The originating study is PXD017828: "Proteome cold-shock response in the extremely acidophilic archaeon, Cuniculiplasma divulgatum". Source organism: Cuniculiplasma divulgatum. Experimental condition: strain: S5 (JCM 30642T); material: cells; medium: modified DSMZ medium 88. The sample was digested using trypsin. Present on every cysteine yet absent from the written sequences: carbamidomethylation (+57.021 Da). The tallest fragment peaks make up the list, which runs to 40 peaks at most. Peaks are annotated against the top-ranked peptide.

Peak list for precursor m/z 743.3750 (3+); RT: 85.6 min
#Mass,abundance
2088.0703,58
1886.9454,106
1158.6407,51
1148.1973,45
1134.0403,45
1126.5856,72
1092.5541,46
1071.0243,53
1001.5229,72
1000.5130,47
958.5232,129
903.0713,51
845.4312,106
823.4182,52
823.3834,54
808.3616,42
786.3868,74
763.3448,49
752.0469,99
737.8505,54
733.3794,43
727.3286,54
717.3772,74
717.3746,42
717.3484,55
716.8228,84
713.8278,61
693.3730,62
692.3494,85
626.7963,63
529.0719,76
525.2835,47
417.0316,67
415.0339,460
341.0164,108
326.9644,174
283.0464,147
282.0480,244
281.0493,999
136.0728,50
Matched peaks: 136.07 = imm(Y), 717.38 = y6, 845.43 = y7, 958.52 = y8, 1158.64 = y10
Best candidate: YSIDETTLFSILQNDLVEK
Conf.: low
Measured neutral mass: 2227.103 Da